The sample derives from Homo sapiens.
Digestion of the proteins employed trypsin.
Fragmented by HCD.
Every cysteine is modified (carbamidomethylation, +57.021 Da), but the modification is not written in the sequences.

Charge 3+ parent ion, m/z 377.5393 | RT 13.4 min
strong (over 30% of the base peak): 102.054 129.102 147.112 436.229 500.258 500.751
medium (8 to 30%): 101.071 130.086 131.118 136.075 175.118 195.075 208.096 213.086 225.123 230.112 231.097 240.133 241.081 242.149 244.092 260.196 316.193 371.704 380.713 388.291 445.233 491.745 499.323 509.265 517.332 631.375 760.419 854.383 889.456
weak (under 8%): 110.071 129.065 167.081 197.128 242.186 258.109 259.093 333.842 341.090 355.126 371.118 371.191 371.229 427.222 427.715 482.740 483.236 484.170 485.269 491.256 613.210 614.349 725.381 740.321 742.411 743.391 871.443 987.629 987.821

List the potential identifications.
  LQEENEKLK (0.99)

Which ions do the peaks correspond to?
- y1, 147.112
- y2, 260.196
- y3, 388.291
- y4, 517.332
- y5, 631.375
- y5^2, 316.193
- y6, 760.419
- y6^2, 380.713
- y7, 889.456
- y7^2, 445.233
- y8^2, 509.265
- b2, 242.149
- b3, 371.191
- y1-H2O, 129.102
- y1-NH3, 130.086
- y2-H2O, 242.186
- y4-H2O, 499.323
- y5-NH3, 614.349
- y6-H2O, 742.411
- y6-NH3, 743.391
- y6-H2O^2, 371.704
- y7-H2O, 871.443
- y7-H2O^2, 436.229
- y8-H2O^2, 500.258
- y8-NH3^2, 500.751
- b2-NH3, 225.123
- b7-NH3, 854.383
- int(QE-CO), 230.112
- int(EE-CO), 231.097
- int(EE-H2O), 241.081
- int(EN), 244.092
- int(QE), 258.109
- int(EE), 259.093
- int(EKL), 371.229
- int(NEKL), 485.269
- Q immonium, 101.071
- E immonium, 102.054

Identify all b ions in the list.
b2 and b3.